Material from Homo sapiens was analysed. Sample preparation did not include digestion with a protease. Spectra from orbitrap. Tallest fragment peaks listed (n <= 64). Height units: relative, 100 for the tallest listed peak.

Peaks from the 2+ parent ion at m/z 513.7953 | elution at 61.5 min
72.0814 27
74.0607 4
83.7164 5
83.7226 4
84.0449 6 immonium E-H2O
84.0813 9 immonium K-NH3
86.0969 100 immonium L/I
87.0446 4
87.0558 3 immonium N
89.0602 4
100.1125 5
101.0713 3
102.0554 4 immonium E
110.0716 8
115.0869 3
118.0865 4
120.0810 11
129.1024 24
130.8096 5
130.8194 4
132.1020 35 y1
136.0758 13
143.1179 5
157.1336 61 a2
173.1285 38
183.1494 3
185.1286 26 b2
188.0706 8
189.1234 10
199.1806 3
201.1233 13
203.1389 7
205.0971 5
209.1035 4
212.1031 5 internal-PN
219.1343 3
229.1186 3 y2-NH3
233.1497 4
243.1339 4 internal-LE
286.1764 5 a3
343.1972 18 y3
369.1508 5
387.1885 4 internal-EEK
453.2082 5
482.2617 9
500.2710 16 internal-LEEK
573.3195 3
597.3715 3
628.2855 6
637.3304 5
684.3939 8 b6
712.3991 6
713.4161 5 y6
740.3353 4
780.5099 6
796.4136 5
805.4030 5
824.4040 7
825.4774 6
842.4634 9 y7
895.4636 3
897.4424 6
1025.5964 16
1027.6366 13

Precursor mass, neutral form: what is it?
1025.576 Da, obtained as 2 × (m/z − 1.00728).

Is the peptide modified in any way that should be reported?
No.

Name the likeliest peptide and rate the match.
ALEEKIPNI 0.98

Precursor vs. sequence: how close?
Calculated m/z 513.7951 implies an error of +0.3 ppm.